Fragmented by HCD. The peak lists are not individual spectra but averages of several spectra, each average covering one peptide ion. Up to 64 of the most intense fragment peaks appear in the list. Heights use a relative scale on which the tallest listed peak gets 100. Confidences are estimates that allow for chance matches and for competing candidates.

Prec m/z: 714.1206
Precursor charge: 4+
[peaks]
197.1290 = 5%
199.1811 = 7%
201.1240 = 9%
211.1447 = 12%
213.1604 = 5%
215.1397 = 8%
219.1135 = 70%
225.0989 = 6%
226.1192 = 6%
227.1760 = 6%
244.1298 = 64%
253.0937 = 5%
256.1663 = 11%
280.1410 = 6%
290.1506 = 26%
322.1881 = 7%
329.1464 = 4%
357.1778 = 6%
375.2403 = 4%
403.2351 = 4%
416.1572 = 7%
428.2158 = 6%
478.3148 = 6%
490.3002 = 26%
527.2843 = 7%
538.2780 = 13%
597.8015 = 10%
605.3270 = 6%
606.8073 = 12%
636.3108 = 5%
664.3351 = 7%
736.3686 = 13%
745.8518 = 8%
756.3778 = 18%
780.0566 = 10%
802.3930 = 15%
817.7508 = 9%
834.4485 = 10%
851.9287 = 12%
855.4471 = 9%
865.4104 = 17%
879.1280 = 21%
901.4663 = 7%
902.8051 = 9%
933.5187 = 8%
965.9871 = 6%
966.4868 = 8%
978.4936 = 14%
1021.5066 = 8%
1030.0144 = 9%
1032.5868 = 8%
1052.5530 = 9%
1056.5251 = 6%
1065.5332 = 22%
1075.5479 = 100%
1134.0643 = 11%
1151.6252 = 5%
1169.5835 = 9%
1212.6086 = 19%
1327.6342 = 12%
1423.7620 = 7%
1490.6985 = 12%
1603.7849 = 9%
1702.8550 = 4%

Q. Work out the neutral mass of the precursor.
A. Take the m/z, subtract 1.00728, multiply what remains by 4, and you get 2852.453 Da.

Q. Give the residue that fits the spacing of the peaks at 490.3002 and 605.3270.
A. With a residue mass of 115.0269, aspartate (D) matches the gap of 115.0268.

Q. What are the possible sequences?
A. FAALIAHAQEVVLYDHPLEMDLTTR, confident, 99%

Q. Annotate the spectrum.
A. 197.1290: internal LT-H2O | 199.1811: internal LI-CO | 211.1447: internal PL | 213.1604: internal VL | 215.1397: internal LT | 219.1135: b2 | 225.0989: internal DH-CO | 227.1760: internal LI | 253.0937: internal DH | 256.1663: internal AAL | 280.1410: internal AHA | 290.1506: b3 | 322.1881: internal IAH | 329.1464: internal AQE | 357.1778: internal QEV | 375.2403: a4 | 403.2351: b4 | 416.1572: internal YDH | 428.2158: internal AQEV | 490.3002: y4 | 538.2780: y9^2+ | 597.8015: y10-H2O^2+ | 605.3270: y5 | 606.8073: y10^2+ | 736.3686: y6 | 745.8518: y12^2+ | 756.3778: y19^3+ | 780.0566: y20^3+ | 802.3930: y13^2+ | 817.7508: y21^3+ | 851.9287: y14^2+ | 855.4471: y22^3+ | 865.4104: y7 | 879.1280: y23^3+ | 901.4663: y15^2+ | 902.8051: y24^3+ | 965.9871: y16^2+ | 966.4868: y16^2+ M+1 | 978.4936: y8 | 1021.5066: y17-NH3^2+ | 1030.0144: y17^2+ | 1052.5530: b10 | 1056.5251: y18-H2O^2+ | 1065.5332: y18^2+ | 1075.5479: y9 | 1134.0643: y19^2+ | 1151.6252: b11 | 1169.5835: y20^2+ | 1212.6086: y10 | 1327.6342: y11 | 1490.6985: y12 | 1603.7849: y13 | 1702.8550: y14

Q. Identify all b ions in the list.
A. b2, b3, b4, b10 and b11.